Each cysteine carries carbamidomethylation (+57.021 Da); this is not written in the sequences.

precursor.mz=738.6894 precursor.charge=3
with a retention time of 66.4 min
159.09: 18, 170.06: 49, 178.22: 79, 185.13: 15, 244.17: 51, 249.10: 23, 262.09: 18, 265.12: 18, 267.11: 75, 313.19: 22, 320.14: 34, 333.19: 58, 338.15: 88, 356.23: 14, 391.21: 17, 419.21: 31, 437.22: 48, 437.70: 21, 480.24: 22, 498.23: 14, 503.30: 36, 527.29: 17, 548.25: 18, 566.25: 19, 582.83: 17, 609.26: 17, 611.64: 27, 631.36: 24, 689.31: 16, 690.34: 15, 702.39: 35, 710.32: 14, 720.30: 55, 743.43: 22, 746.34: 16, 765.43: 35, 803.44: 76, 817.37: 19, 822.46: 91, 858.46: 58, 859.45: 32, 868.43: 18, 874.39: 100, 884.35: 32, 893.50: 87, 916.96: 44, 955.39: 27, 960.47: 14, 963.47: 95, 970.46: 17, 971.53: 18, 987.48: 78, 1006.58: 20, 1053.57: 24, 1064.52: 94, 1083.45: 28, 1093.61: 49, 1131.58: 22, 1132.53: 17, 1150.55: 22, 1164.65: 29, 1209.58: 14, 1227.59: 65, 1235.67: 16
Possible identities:
#1 AGSKESEQGLYTCTAQGIWK (confidence 99%)
PTMs: only the fixed ones; Elemental formula: C95H148N26O33S; Calculated mass: 2213.0423 Da; Share of listed intensity explained: 36%; Organism: Macaca mulatta; Order not fixed by the main ion series: A1-E7, G17-I18, W19-K20
Identified fragments:
m/z 159.09: immonium W
m/z 333.19: y2
m/z 437.70: b9^2
m/z 503.30: y4
m/z 631.36: y5
m/z 689.31: b7
m/z 690.34: y12-H2O^2
m/z 702.39: y6
m/z 803.44: y7
m/z 817.37: b8
m/z 874.39: b9
m/z 963.47: y8
m/z 970.46: b10-NH3
m/z 987.48: b10
m/z 1064.52: y9
m/z 1132.53: b11-H2O
m/z 1150.55: b11
m/z 1209.58: y10-H2O
m/z 1227.59: y10
Likely also present: KCSYTEDAQCIDGTIEVPK, charge 3, m/z 738.67; its peaks: y2 244.17, y7 743.43, y8 858.46, b7 884.35, b9 1083.45, y10 1131.58

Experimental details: The sample was sourced from Macaca mulatta. Sample details: material: depleted plasma; health: cortical injury of primary motor cortex; time: 14 days after injury (before second infusion). The digest was prepared with trypsin. Instrument and fragmentation method: Orbitrap Fusion Lumos, HCD.